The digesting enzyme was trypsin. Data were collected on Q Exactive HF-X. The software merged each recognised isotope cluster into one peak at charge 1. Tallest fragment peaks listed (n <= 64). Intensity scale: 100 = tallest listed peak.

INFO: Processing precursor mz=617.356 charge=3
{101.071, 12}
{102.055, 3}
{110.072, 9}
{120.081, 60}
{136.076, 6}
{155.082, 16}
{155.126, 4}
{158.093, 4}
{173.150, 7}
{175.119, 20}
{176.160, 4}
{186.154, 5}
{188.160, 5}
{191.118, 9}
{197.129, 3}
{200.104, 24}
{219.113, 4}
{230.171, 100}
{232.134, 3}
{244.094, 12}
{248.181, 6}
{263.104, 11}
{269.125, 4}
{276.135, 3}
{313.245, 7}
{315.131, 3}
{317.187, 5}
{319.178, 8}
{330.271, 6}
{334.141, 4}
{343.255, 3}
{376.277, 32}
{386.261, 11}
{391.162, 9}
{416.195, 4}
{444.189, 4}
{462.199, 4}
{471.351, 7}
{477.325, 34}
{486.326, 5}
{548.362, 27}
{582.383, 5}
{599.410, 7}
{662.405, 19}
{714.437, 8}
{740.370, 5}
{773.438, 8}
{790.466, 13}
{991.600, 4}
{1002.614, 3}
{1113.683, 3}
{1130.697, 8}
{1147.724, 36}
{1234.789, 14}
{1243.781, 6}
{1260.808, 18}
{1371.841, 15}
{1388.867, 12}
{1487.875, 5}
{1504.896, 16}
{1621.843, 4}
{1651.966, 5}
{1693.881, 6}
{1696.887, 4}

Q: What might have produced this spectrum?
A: AGAFDQLK[TMT6plex]QNATK[TMT6plex] [0.99]

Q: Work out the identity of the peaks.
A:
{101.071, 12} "a2"
{102.055, 3} "none"
{110.072, 9} "none"
{120.081, 60} "imm. F"
{136.076, 6} "none"
{155.082, 16} "none"
{155.126, 4} "none"
{158.093, 4} "none"
{173.150, 7} "none"
{175.119, 20} "none"
{176.160, 4} "none"
{186.154, 5} "none"
{188.160, 5} "none"
{191.118, 9} "int(AF-CO)"
{197.129, 3} "none"
{200.104, 24} "b3"
{219.113, 4} "int(AF)"
{230.171, 100} "cleaved tag"
{232.134, 3} "none"
{244.094, 12} "int(DQ)"
{248.181, 6} "none"
{263.104, 11} "int(FD)"
{269.125, 4} "none"
{276.135, 3} "int(GAF)"
{313.245, 7} "none"
{315.131, 3} "none"
{317.187, 5} "none"
{319.178, 8} "none"
{330.271, 6} "none"
{334.141, 4} "int(AFD)"
{343.255, 3} "none"
{376.277, 32} "y1"
{386.261, 11} "none"
{391.162, 9} "int(FDQ)"
{416.195, 4} "none"
{444.189, 4} "b5-H2O"
{462.199, 4} "b5"
{471.351, 7} "int(LK[TMT6plex])"
{477.325, 34} "y2"
{486.326, 5} "int(K[TMT6plex]Q)"
{548.362, 27} "y3"
{582.383, 5} "none"
{599.410, 7} "int(QLK[TMT6plex])"
{662.405, 19} "y4"
{714.437, 8} "int(DQLK[TMT6plex])"
{740.370, 5} "none"
{773.438, 8} "y5-NH3"
{790.466, 13} "y5"
{991.600, 4} "none"
{1002.614, 3} "none"
{1113.683, 3} "none"
{1130.697, 8} "y6-NH3"
{1147.724, 36} "y6"
{1234.789, 14} "none"
{1243.781, 6} "y7-NH3"
{1260.808, 18} "y7"
{1371.841, 15} "y8-NH3"
{1388.867, 12} "y8"
{1487.875, 5} "none"
{1504.896, 16} "none"
{1621.843, 4} "none"
{1651.966, 5} "none"
{1693.881, 6} "none"
{1696.887, 4} "none"

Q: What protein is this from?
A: Signal recognition particle subunit SRP54 (SRP54, P61011), residues 142 to 154.

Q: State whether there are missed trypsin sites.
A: The sequence shows 1: after K8.